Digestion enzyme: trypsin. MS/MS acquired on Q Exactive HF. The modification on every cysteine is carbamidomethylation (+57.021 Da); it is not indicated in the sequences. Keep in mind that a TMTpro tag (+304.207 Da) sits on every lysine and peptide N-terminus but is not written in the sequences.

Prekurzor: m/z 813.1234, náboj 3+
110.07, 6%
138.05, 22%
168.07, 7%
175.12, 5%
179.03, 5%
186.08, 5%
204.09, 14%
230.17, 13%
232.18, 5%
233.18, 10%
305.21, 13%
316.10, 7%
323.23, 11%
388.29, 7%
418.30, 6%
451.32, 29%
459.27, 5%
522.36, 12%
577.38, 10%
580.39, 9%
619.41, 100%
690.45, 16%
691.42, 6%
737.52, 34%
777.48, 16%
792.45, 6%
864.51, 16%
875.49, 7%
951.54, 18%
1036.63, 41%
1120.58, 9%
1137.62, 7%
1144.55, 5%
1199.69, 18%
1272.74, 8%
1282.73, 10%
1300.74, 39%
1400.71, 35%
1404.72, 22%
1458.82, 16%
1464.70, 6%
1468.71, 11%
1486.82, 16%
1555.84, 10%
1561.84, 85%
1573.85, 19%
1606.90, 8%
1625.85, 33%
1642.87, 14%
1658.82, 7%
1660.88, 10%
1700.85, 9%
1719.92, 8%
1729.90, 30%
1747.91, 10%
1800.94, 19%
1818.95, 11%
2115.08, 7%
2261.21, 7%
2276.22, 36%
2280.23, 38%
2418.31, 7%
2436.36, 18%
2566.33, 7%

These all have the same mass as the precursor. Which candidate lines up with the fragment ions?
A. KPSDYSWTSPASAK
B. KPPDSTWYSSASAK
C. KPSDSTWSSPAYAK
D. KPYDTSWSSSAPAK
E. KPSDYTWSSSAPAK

KPSDYTWSSSAPAK, listed as E. The counts of b and y ions that match are 10 for A, 5 for B, 5 for C, 16 for D and 18 for E.

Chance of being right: 99%
Interpreted peaks: 619.41 = y3, 1036.63 = b4, 1300.74 = b6, 737.52 = b1, 1729.90 = b10-H2O, 451.32 = y1, 1573.85 = b8, 1800.94 = b11-H2O, 951.54 = y7, 1199.69 = b5, 864.51 = y6, 1486.82 = b7, 690.45 = y4, 777.48 = y5, 1458.82 = a7, 1642.87 = b9-H2O, 305.21 = cleaved tag, 522.36 = y2, 1818.95 = b11, 1747.91 = b10, 1282.73 = b6-H2O, 1555.84 = b8-H2O, 1660.88 = b9, 1700.85 = y13, 1719.92 = a10, 1272.74 = a6, 1137.62 = y8